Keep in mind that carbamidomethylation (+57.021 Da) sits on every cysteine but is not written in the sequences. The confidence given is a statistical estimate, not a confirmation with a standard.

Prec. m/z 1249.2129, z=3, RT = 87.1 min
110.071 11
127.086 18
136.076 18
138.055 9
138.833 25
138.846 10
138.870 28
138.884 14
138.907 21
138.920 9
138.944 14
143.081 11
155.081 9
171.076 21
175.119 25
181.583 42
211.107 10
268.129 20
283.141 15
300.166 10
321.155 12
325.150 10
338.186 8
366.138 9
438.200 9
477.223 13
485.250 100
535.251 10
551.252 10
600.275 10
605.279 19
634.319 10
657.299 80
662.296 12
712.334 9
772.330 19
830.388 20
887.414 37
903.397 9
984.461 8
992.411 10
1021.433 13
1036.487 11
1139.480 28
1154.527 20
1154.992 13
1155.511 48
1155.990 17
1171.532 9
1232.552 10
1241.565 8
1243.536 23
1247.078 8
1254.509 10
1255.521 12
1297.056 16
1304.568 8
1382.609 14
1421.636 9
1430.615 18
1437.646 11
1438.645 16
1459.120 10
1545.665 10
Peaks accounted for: y3 at 485.250, y5 at 657.299, b10 at 887.414, y9 at 1139.480, y1 at 175.119, p-NH3 3+ at 1243.536, int P(ox)G at 171.076, int GPP(ox) at 268.129, b9 at 830.388, b13 at 1154.527, y6 at 772.330, b6 at 605.279, imm(Y) at 136.076, a2 at 127.086, b16 M+1 at 1438.645, b3 at 283.141, y22 2+ at 1154.992, y19 2+ at 1021.433, b5 at 477.223, b7 at 662.296, y2-NH3 at 321.155, y10 M+1 at 1255.521, imm(H) at 110.071, b16 at 1437.646, int P(ox)G-CO at 143.081, y8 at 992.411, int P(ox)GPP(ox)GP at 535.251, int GPP(ox)G at 325.150, int PP(ox) at 211.107, y4 at 600.275, y10 at 1254.509, b2 at 155.081, int P(ox)GPP(ox)G at 438.200, y2 at 338.186, b11 at 984.461
Peptide call: GPQGHQGPAGPP(ox)GP(ox)P(ox)GPP(ox)GPP(ox)GVSGGGYDFGYDGDFYR, probability 0.70

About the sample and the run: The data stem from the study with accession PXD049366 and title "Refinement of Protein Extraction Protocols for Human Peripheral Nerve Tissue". The biological source of the sample is Homo sapiens. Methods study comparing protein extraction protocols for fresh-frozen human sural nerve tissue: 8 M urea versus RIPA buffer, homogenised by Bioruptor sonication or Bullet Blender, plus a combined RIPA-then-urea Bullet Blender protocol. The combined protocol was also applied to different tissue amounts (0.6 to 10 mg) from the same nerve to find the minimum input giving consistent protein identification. Recorded for this sample: material: sural nerve tissue, fresh frozen; extract: 8 M urea, Bioruptor sonication. Protein digestion was performed with trypsin. Instrument used: Orbitrap Eclipse. Fragmentation used: HCD.